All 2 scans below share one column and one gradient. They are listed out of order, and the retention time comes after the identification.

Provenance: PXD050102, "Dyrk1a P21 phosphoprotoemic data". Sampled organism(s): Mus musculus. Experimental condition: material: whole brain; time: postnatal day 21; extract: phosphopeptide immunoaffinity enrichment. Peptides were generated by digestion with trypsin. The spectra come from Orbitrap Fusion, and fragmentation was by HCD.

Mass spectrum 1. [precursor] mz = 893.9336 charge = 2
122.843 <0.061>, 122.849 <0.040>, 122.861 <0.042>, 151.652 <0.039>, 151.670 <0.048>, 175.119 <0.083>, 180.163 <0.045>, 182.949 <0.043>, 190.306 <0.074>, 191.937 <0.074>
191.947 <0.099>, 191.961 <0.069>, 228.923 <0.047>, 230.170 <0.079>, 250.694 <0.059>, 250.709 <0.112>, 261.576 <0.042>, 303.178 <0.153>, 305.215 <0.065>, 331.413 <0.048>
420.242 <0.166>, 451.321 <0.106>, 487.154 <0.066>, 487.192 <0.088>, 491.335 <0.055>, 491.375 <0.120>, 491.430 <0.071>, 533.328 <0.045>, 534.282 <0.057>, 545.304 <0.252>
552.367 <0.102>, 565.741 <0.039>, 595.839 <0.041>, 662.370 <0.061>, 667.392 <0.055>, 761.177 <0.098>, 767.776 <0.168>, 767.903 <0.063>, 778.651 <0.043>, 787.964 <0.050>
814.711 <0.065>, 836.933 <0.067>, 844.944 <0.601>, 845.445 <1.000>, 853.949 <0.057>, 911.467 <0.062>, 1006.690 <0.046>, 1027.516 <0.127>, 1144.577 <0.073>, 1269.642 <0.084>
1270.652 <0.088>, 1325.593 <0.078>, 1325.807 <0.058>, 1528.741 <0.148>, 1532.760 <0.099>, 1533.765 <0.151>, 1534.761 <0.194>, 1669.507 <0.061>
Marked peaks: y1 at 175.119 | y2 at 303.178 | y4 at 545.304 | b1 at 420.242 | b2 at 533.328 | b3 at 662.370 | y9-H3PO4 at 1027.516 | y11-H3PO4 at 1269.642 | b8-H3PO4 at 1144.577 | prec-H3PO4++ at 844.944 | cleaved tag at 305.215 | prec-H3PO4++ M+1 at 845.445 | y11-H3PO4 M+1 at 1270.652
Likeliest peptide: [TMTpro]-DLEGQLS[Phospho]DLEQR
Est. probability: 99%
Lower-ranked matches: nothing close
Eluted at 99.1 min

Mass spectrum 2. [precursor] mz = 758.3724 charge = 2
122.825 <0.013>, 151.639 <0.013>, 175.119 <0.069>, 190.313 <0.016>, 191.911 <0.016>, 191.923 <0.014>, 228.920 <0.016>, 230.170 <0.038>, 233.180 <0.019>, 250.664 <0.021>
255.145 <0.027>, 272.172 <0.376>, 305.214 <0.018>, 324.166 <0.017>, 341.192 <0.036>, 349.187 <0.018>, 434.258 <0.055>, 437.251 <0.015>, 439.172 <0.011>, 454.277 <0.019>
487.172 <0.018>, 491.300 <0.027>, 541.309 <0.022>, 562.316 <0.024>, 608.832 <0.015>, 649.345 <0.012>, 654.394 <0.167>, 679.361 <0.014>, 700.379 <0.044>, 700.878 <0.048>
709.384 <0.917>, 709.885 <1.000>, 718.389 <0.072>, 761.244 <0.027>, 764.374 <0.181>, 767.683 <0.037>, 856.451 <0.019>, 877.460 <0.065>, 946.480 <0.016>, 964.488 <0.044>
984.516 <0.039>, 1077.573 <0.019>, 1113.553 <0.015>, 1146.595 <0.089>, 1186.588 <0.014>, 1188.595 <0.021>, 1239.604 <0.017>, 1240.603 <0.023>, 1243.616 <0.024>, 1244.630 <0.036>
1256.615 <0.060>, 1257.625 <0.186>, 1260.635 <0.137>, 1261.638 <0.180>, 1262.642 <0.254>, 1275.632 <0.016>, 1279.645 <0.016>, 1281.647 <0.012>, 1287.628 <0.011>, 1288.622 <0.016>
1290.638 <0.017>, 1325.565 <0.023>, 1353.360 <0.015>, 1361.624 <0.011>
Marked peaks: y1 at 175.119 | y2 at 272.172 | y3 at 439.172 | b1 at 434.258 | b2 at 562.316 | b3 at 649.345 | b4 at 764.374 | b5 at 877.460 | b6 at 964.488 | b7 at 1077.573 | y2-NH3 at 255.145 | y3-H3PO4 at 341.192 | y4-H3PO4 at 454.277 | y5-H3PO4 at 541.309 | y6-H3PO4 at 654.394 | y8-H3PO4 at 856.451 | y9-H3PO4 at 984.516 | b6-H2O at 946.480 | b8-H3PO4 at 1146.595 | prec-H3PO4++ at 709.384 | cleaved tag at 305.214 | prec-H3PO4++ M+1 at 709.885
Likeliest peptide: [TMTpro]-EQSDISIS[Phospho]PR
Est. probability: 99%
Lower-ranked matches: nothing close
Eluted at 56.9 min